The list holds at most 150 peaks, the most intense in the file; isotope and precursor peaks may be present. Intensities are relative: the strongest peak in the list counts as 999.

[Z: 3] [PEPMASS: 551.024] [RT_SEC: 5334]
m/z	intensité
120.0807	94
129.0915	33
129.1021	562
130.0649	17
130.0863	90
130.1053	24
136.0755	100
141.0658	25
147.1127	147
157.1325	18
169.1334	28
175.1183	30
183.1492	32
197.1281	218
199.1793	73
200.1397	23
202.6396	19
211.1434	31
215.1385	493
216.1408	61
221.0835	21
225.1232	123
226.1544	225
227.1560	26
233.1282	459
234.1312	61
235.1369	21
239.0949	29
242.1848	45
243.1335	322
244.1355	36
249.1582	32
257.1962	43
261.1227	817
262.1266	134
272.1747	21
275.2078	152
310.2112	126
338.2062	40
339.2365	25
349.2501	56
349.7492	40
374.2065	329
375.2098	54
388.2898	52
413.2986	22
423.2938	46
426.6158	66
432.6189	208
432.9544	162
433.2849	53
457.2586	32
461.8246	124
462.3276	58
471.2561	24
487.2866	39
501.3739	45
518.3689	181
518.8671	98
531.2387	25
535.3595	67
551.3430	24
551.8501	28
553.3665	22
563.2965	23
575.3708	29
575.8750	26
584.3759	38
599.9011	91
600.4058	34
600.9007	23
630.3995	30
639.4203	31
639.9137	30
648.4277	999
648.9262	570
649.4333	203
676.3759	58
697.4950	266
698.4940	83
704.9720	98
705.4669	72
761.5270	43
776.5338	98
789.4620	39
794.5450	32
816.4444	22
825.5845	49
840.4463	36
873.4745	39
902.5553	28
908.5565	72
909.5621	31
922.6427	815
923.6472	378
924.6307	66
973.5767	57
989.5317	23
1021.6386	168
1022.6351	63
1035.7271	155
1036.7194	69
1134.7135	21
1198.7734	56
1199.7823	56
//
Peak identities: 147.1127 (y1) | 275.2078 (y2) | 388.2898 (y3) | 501.3739 (y4) | 697.4950 (y6) | 349.2501 (y6²⁺) | 825.5845 (y7) | 413.2986 (y7²⁺) | 922.6427 (y8) | 461.8246 (y8²⁺) | 1035.7271 (y9) | 518.3689 (y9²⁺) | 1198.7734 (y10) | 599.9011 (y10²⁺) | 648.4277 (y11²⁺) | 432.6189 (y11³⁺) | 704.9720 (y12²⁺) | 243.1335 (b2) | 129.1021 (y1-H2O) | 130.0863 (y1-NH3) | 257.1962 (y2-H2O) | 639.9137 (y11-NH3²⁺) | 225.1232 (b2-H2O) | 338.2062 (b3-H2O) | 215.1385 (a2) | 169.1334 (int PV-CO) | 183.1492 (int IP-CO) | 197.1281 (int PV) | 211.1434 (int IP) | 226.1544 (int PK) | 233.1282 (int PY-CO) | 242.1848 (int IK) | 261.1227 (int PY) | 310.2112 (int PVL) | 339.2365 (int LPK) | 374.2065 (int IPY) | 423.2938 (int PVLI) | 471.2561 (int PYLP) | 487.2866 (int LIPY) | 535.3595 (int PKPVL) | 136.0755 (immonium Y) | 130.1053 (y1-H2O iso1) | 216.1408 (a2 iso1) | 227.1560 (int PK iso1) | 234.1312 (int PY-CO iso1) | 235.1369 (int PY-CO iso2) | 244.1355 (b2 iso1) | 262.1266 (int PY iso1) | 349.7492 (y6²⁺ iso1) | 375.2098 (int IPY iso1) | 432.9544 (y11³⁺ iso1) | 433.2849 (y11³⁺ iso2) | 462.3276 (y8²⁺ iso1) | 518.8671 (y9²⁺ iso1) | 600.4058 (y10²⁺ iso1) | 648.9262 (y11²⁺ iso1) | 649.4333 (y11²⁺ iso2) | 698.4940 (y6 iso1) | 923.6472 (y8 iso1) | 1199.7823 (y10 iso1)
Assignment: ELIPYLPKPVLIKK [firm, 99%]
Modified residues: none; Elemental formula: C82H139N17O18; Share of listed intensity explained: 84%; Bond coverage: 11 of 13; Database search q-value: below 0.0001; From protein: Probable glycine dehydrogenase (decarboxylating) subunit 2 (gcvPB, A0ABM5LYY3); Position in protein: 294-307; Observed mass: 1650.050 Da

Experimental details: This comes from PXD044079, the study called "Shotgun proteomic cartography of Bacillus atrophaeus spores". The sample was taken from Bacillus atrophaeus ATCC 9372. Conditions of this sample: strain: ATCC 9372; material: spores; extract: SDS-PAGE single band, trypsin digest. The proteins had been digested by trypsin. Acquired on Q Exactive HF.